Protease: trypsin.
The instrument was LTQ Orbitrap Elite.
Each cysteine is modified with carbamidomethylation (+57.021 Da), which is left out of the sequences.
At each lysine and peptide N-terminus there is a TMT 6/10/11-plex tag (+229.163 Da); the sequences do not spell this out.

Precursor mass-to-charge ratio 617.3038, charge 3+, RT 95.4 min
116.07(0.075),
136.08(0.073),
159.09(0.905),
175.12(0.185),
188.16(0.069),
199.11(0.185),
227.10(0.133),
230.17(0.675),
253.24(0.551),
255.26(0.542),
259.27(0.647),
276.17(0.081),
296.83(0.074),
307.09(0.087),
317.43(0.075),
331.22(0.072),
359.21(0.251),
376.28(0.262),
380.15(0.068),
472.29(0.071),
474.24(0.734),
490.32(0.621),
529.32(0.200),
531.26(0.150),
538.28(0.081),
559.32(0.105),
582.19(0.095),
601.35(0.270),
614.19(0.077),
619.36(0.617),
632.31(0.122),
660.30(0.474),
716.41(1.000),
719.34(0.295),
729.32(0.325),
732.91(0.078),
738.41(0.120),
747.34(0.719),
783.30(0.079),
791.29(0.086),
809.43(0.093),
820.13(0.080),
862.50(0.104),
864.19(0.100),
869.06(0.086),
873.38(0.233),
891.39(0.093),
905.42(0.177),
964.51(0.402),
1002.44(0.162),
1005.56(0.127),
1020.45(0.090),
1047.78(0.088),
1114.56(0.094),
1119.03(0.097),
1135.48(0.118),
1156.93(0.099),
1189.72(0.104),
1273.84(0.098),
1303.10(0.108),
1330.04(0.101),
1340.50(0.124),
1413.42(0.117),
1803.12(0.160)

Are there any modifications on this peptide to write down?
Yes, the peptide is modified: deamidation on N2.

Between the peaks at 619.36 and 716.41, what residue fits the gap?
The match is proline (P): gap 97.05, residue mass 97.05.

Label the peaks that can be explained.
376.28: y1 +K; 490.32: y2 +N; 619.36: y3 +E; 716.41: y4 +P; 359.21: b1 +E; 474.24: b2 +N(deam); 531.26: b3 +G; 660.30: b4 +E; 747.34: b5 +S; 1020.45: b7 +WS; 601.35: y3-H2O; 729.32: b5-H2O; 1002.44: b7-H2O; 331.22: a1; 632.31: a4; 719.34: a5; 199.11: internal PE-CO; 227.10: internal PE; 159.09: immonium W; 230.17: tag ion

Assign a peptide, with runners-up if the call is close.
EN(deam)GESWSNPENK [99%]

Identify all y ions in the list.
y1, y2, y3 and y4.

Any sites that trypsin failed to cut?
No missed cleavages.